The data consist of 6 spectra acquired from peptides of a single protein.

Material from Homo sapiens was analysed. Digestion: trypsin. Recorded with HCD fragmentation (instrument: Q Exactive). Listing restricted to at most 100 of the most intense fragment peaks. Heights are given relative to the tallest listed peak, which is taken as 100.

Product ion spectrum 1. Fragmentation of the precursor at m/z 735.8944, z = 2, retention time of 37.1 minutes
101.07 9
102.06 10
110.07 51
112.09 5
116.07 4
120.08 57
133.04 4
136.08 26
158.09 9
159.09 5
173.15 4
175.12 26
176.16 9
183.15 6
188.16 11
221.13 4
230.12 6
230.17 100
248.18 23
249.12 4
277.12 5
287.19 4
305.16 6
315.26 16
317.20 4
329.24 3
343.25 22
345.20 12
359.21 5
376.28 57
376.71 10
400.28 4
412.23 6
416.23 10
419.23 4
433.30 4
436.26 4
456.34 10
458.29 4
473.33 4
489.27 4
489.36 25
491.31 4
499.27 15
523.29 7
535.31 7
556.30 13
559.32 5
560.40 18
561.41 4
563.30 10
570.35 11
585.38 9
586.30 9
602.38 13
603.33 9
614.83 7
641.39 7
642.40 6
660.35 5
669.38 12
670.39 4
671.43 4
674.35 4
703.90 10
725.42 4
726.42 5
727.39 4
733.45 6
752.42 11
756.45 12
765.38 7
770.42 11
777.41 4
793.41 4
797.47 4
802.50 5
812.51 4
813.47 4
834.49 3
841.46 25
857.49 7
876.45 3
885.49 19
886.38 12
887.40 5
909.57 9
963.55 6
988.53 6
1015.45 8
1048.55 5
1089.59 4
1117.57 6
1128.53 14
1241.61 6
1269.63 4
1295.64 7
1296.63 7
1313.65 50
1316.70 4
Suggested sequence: (+229.16)-LLEGNEYTFR
ID confidence: near certain, 99%
Fragment ions:
imm E 102.06
imm R-17 112.09
imm F 120.08
imm Y 136.08
y1-17 158.09
y1 175.12
tag ion 230.17
y2-17 305.16
a1 315.26
b1 343.25
b2 456.34
b3 585.38
y4 586.30
b4 642.40
b5 756.45
a6 857.49
b6 885.49
y8 1015.45
b7 1048.55
y9 1128.53

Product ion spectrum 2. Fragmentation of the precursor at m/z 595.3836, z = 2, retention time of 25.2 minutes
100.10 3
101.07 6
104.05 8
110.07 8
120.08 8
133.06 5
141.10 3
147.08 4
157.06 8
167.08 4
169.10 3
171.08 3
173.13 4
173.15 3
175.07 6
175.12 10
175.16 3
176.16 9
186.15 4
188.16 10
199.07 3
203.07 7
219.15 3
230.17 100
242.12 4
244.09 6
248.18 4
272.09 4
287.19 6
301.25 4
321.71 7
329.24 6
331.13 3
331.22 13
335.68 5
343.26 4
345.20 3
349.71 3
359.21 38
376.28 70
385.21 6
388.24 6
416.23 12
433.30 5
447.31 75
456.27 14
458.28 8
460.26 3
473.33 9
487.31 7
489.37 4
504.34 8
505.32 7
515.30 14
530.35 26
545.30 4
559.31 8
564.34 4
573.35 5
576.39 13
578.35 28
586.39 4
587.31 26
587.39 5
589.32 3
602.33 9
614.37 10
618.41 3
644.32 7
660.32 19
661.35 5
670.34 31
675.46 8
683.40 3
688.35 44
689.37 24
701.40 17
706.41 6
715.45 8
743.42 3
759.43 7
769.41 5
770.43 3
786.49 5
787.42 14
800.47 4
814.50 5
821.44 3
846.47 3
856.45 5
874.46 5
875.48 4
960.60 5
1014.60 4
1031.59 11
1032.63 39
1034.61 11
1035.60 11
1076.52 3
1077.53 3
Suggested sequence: (+229.16)-GEVVSIK(+229.16)
ID confidence: near certain, 99%
Fragment ions:
tag ion 230.17
b1 287.19
y1 376.28
a2 388.24
b2 416.23
a3 487.31
y2 489.37
b3 515.30
y3 576.39
b4 614.37
y4 675.46
b5-18 683.40
b5 701.40

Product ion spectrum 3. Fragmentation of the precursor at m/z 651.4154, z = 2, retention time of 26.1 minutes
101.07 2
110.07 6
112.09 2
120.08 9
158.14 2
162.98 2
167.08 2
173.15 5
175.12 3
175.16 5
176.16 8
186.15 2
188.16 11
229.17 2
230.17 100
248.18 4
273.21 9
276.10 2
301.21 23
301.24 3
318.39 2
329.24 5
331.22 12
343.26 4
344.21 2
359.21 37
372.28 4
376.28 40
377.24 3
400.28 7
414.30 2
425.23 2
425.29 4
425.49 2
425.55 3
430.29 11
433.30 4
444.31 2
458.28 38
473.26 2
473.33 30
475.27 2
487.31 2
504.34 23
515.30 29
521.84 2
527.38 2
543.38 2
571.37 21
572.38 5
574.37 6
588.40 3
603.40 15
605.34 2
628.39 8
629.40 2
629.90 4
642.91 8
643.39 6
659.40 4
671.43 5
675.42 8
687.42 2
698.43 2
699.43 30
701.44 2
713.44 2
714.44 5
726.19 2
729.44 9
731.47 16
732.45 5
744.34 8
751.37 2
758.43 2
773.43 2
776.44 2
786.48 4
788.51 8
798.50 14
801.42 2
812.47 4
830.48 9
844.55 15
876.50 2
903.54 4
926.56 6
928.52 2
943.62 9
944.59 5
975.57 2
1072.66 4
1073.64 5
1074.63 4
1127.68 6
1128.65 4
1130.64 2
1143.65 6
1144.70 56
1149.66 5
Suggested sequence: (+229.16)-EVIQVQK(+229.16)
ID confidence: near certain, 99%
Fragment ions:
imm Q 101.07
tag ion 230.17
a1 331.22
b1 359.21
y1 376.28
a2 430.29
b2 458.28
y2-17 487.31
y2 504.34
a3 543.38
b3 571.37
y3 603.40
p-17^2 642.91
a4 671.43
b4 699.43
y4-17 714.44
y4 731.47
b5 798.50
y5 844.55
b6 926.56
y6 943.62

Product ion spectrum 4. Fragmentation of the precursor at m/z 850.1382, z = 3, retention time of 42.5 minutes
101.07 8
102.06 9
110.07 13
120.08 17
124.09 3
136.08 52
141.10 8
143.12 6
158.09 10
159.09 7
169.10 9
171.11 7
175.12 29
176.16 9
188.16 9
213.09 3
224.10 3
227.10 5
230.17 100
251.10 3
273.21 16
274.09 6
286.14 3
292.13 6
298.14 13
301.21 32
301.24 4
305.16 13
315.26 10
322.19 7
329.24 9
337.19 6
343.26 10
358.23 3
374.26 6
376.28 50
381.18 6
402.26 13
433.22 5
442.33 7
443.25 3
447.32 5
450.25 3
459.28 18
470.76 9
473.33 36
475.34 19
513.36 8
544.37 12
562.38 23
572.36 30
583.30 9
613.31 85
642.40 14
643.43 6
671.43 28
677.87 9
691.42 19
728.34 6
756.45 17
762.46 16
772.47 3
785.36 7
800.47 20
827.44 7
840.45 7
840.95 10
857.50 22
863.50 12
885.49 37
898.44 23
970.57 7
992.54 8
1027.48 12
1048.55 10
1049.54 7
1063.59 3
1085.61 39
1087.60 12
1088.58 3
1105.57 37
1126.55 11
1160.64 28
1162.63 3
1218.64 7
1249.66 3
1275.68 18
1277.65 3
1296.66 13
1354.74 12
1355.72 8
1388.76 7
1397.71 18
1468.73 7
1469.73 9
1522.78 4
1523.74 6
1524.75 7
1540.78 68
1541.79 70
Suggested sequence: (+229.16)-VLAENEYGIGLPAETAESVK(+229.16)
ID confidence: near certain, 99%
Fragment ions:
imm E 102.06
imm Y 136.08
tag ion 230.17
int(PAE) 298.14
a1 301.24
b1 329.24
y1 376.28
b2 442.33
y2 475.34
b3 513.36
y3-18 544.37
y3 562.38
b4 642.40
y4 691.42
b5 756.45
y5 762.46
a6 857.50
y6 863.50
b6 885.49
y7 992.54
b7 1048.55
y8 1063.59
b8 1105.57
y9 1160.64
b10 1275.68
b11 1388.76

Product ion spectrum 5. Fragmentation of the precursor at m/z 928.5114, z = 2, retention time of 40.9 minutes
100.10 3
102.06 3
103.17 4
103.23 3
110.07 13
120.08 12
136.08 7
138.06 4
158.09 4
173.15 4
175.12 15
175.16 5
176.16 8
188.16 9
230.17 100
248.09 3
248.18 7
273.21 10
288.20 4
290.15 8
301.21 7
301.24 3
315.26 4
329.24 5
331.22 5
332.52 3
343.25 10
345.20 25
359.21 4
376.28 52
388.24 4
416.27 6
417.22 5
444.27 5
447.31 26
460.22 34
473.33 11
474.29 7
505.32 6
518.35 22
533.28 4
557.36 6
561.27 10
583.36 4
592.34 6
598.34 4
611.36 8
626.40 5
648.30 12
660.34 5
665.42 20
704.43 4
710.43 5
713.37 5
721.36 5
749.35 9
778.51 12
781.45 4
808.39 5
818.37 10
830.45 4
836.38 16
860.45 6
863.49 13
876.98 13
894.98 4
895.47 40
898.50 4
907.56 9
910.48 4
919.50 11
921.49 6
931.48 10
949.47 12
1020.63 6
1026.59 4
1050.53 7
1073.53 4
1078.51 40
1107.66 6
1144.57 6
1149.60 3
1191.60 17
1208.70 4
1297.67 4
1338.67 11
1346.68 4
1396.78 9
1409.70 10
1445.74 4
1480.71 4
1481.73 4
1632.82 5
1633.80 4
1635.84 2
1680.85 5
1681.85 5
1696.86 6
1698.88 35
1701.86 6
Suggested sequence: (+229.16)-DDTSTSLELFAAK(+229.16)
ID confidence: near certain, 99%
Fragment ions:
imm E 102.06
imm F 120.08
tag ion 230.17
int(FAA) 290.15
b1 345.20
y1 376.28
y2 447.31
b2 460.22
y3 518.35
a3 533.28
b3 561.27
b4 648.30
y4 665.42
a5 721.36
b5 749.35
y5 778.51
a6 808.39
b6-18 818.37
b6 836.38
y6 907.56
p-18^2 919.50
b7 949.47
y7 1020.63
b8 1078.51
y8 1107.66
b9 1191.60
y9 1208.70
b10 1338.67
y11 1396.78
b11 1409.70

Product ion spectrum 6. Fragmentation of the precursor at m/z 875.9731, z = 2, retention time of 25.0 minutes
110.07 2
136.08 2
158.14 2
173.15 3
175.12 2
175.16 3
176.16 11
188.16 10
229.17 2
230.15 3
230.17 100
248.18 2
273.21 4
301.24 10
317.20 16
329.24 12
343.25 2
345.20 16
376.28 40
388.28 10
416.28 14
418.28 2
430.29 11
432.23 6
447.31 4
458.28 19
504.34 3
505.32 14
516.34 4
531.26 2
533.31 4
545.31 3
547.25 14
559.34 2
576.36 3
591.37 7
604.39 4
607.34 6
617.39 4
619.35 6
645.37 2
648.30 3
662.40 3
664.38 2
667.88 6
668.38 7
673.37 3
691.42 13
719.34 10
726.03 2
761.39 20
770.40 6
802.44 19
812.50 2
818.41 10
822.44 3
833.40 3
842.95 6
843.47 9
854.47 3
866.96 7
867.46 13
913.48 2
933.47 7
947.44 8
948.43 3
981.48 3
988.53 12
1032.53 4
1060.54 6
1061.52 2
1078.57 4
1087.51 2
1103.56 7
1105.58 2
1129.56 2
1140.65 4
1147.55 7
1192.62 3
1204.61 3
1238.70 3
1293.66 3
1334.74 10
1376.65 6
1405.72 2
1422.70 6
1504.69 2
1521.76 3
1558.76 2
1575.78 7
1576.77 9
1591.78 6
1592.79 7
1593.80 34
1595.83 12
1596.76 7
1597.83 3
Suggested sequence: (+229.16)-VETNC(+57.02)NLSVEK(+229.16)
ID confidence: near certain, 99%
Fragment ions:
tag ion 230.17
a1 301.24
b1 329.24
y1 376.28
a2 430.29
b2 458.28
y2 505.32
b3 559.34
y3 604.39
b4 673.37
y4 691.42
b5 833.40
p-18^2 866.96
p-17^2 867.46
b6 947.44
a7 1032.53
b7 1060.54
y7 1078.57
b8-18 1129.56
b8 1147.55
y8 1192.62
y9 1293.66
y10 1422.70

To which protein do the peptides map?
Titin (TTN, Q8WZ42).